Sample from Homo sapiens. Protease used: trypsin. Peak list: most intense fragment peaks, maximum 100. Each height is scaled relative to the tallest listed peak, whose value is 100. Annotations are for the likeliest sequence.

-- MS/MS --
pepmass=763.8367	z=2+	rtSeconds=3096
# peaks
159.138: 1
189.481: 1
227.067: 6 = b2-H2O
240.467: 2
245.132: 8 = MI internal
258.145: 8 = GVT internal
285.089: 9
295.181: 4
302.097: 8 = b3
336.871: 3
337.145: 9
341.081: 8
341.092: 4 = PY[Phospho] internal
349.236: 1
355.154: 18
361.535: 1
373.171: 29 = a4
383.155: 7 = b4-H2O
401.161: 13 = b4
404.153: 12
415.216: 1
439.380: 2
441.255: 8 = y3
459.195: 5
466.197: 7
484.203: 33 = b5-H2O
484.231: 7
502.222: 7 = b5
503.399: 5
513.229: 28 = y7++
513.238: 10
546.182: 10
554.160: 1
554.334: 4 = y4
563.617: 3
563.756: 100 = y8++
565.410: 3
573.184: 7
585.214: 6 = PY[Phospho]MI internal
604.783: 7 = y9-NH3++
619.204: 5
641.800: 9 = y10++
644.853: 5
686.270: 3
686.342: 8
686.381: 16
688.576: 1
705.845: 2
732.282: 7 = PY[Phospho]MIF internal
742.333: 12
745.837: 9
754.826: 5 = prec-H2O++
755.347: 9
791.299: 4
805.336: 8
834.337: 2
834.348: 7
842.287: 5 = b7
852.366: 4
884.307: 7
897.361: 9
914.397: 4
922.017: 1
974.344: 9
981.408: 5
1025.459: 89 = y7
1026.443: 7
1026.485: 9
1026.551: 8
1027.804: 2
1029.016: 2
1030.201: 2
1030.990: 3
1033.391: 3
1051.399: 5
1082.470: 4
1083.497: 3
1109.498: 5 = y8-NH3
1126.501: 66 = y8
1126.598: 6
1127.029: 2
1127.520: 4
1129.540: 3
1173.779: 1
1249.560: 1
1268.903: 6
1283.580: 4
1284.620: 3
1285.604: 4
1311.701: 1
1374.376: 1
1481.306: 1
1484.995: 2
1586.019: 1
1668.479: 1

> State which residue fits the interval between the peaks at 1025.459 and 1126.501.
Peak-to-peak difference 101.042; matches threonine (T), residue mass 101.048.

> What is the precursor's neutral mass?
By the relation M = (m/z − 1.00728) × 2, M is 1525.659 Da.

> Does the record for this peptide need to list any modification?
Yes, report phosphorylation on Y7.

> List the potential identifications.
* EDGVTPY[Phospho]MIFFK [99%]

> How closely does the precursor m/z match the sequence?
Theory gives m/z 763.8355; the error is then +1.6 ppm.